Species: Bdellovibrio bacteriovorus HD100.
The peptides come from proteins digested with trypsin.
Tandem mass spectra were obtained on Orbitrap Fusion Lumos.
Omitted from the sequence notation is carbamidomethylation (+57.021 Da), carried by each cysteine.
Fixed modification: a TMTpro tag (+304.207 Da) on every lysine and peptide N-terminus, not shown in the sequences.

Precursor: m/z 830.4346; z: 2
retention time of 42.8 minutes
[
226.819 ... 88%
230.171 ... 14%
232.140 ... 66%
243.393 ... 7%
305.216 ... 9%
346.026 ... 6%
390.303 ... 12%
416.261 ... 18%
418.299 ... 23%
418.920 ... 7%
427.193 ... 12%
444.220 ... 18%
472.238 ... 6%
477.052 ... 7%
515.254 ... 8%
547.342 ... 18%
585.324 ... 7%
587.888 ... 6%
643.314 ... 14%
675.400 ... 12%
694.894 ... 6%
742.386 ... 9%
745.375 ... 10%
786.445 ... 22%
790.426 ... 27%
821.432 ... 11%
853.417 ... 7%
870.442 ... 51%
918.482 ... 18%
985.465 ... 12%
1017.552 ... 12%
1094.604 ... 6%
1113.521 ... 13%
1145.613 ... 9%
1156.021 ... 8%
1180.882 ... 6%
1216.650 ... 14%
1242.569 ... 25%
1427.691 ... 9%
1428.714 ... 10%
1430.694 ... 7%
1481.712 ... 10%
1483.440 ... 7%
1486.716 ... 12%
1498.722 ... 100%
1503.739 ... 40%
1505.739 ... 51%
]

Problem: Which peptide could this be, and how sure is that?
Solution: {"IEQDQVQAPDGR": "firm"}

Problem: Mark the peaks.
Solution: 232.140 (y_2), 870.442 (y_8), 790.426 (b_4), 1242.569 (y_11), 418.299 (b_1), 918.482 (b_5), 444.220 (y_4), 547.342 (b_2), 643.314 (y_6), 1216.650 (b_8), 1113.521 (y_10), 675.400 (b_3), 427.193 (y_4-NH3), 390.303 (a_1), 1017.552 (b_6), 985.465 (y_9), 821.432 (prec-H2O^2), 1428.714 (b_10), 305.216 (cleaved tag), 1145.613 (b_7), 742.386 (y_7), 515.254 (y_5), 853.417 (y_8-NH3)

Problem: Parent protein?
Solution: GDP-mannose pyrophosphatase (nudF, Q6MIH8), residues 22 to 33.

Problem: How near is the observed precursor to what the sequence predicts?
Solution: m/z (calc) = 830.4347; error = -0.1 ppm.